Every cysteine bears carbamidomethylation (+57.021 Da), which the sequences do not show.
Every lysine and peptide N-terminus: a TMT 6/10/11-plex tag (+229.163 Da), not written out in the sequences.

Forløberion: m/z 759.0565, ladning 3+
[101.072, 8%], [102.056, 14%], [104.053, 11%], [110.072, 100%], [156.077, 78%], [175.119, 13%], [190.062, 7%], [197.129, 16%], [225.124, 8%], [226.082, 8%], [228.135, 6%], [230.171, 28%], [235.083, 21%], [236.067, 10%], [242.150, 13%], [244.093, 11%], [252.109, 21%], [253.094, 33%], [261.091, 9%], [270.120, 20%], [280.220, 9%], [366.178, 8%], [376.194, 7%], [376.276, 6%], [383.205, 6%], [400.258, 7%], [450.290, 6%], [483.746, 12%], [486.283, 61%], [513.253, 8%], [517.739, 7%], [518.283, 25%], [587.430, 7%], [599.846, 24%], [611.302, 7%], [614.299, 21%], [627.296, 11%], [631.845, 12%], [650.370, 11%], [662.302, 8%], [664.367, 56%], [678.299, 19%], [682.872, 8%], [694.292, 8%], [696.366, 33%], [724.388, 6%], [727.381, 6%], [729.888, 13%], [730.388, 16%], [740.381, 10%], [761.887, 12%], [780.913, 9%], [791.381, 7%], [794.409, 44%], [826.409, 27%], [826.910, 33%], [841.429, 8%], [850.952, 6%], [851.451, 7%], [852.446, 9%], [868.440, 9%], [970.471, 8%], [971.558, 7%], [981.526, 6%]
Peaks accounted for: 156.077 -> y(1) | 270.120 -> y(2) | 383.205 -> y(3) | 587.430 -> b(1) | 518.283 -> b(5)^2 | 631.845 -> b(7)^2 | 696.366 -> b(8)^2 | 761.887 -> b(9)^2 | 826.409 -> b(10)^2 | 252.109 -> y(2)-H2O | 253.094 -> y(2)-NH3 | 366.178 -> y(3)-NH3 | 971.558 -> b(5)-CH4SO | 101.072 -> Imm-Q | 102.056 -> Imm-E | 104.053 -> Imm-M | 110.072 -> Imm-H | 230.171 -> tag ion | 826.910 -> b(10)^2 iso1
Proposed peptides:
- KM(+15.99)EGDLNEMEIQLNH - 99%
Modifications: oxidation on M2; Error: +3.8 ppm; Matched intensity: 45%; Backbone bonds with an ion: 9 of 14; Neutral mass: 2274.148 Da

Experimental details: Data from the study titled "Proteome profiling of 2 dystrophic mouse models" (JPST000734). Biological source: Mus musculus. Experimental condition: strain: C57BL/6 background; material: tibialis anterior muscle; health: mixed: healthy and Duchenne muscular dystrophy models; multiplexed genotypes: wild type, mdx, mdx52 (3 mice each); fraction: IEF fraction 43. Digestion was done with trypsin. Spectra were recorded on Q Exactive using HCD fragmentation.